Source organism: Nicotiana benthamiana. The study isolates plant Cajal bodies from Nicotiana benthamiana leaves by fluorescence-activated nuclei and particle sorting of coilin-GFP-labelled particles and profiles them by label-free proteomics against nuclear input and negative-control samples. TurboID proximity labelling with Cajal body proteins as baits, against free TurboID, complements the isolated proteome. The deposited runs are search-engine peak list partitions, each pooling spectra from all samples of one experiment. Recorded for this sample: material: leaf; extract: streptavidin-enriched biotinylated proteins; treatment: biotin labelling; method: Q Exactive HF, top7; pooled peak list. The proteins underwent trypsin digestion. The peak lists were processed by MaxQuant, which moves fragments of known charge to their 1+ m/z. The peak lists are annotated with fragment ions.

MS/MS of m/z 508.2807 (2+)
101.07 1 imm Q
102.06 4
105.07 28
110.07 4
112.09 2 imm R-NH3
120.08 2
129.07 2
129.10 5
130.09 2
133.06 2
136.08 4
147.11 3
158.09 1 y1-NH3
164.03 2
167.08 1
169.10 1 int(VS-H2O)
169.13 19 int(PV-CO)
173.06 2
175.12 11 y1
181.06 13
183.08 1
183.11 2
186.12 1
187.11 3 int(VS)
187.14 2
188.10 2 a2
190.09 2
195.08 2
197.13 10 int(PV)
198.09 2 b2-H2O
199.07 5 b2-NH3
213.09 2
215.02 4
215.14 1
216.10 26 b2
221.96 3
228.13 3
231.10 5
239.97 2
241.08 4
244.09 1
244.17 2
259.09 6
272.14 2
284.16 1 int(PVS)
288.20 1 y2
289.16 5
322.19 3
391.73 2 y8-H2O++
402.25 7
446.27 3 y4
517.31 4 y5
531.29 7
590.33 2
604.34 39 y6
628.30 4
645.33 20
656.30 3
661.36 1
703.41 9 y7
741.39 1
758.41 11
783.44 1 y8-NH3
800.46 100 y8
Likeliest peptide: SQPVSASALR - confident, 99%
PTMs: none; Molecular formula: C42H74N14O15; Error: +1.0 ppm; Cleavages seen: 7 of 9; Order not fixed by the main ion series: S1-Q2, S7-A8